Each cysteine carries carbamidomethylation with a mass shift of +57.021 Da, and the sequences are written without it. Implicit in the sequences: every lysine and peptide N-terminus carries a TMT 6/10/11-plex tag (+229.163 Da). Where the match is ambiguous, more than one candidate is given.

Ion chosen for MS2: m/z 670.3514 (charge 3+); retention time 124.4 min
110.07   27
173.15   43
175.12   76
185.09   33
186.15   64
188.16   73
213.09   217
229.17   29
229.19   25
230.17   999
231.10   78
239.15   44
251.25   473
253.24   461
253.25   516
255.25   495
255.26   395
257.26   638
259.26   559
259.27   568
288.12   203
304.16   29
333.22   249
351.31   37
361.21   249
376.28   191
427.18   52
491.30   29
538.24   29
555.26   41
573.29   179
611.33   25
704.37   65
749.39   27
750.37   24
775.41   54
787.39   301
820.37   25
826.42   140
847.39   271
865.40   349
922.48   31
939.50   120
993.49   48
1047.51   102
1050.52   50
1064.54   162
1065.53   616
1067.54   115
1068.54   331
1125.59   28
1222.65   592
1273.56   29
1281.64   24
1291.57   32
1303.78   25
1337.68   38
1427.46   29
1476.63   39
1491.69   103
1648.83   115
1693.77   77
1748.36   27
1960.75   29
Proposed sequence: MPDVDPSVQANLDK with a sodium ion in place of a proton (+21.982 Da) (unlocalised) (confidence 90%)
What each peak is: cleaved tag 230.17, y9+ 1222.65, b5+ 787.39, b1+ 361.21, a1+ 333.22, y1+ 376.28, b3+ 573.29, y6+ 939.50, y13+ 1648.83, y10+ 1337.68, y6-NH3+ 922.48, y8+ 1125.59

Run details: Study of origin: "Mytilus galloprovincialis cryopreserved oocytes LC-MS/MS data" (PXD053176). Biological source: Mytilus galloprovincialis. Sample conditions: material: oocytes; multiplexed conditions: seawater control, DMSO 1.5 M, ethylene glycol 1.5 M, each cryoprotectant with flash freezing or monitored slow freezing; fraction: 3. Protein cleavage by trypsin. Instrument for these spectra: LTQ Orbitrap Elite.